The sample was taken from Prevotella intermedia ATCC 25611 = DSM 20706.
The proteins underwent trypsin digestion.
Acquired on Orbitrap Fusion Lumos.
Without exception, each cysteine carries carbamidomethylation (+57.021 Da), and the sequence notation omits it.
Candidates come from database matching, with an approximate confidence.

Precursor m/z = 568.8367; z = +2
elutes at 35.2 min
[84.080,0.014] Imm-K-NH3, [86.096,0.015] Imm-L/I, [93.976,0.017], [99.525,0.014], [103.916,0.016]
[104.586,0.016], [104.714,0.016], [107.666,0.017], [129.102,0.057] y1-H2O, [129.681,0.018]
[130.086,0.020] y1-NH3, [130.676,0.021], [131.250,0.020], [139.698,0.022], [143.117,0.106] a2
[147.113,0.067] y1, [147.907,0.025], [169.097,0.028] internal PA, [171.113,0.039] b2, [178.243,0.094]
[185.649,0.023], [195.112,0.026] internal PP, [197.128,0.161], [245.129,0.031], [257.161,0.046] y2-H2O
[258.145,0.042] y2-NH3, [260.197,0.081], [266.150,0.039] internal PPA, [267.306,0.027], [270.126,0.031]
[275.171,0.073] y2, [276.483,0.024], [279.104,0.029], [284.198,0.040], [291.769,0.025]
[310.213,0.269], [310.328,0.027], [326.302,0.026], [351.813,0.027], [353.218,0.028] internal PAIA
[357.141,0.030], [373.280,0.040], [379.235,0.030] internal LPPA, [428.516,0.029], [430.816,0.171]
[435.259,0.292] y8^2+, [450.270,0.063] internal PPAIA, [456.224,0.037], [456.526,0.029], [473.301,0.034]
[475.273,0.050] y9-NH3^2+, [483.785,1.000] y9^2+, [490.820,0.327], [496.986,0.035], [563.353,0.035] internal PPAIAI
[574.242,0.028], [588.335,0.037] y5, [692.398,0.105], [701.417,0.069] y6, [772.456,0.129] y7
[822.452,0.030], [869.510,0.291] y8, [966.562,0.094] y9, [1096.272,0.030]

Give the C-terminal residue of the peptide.
Lysine [K].

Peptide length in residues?
Residue count: 11.

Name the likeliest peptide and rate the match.
  GLPPAIAIEQK: 0.99

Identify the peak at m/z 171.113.
Peak at m/z 171.113, assigned b2: the first 2 residues (GL), charge 1+.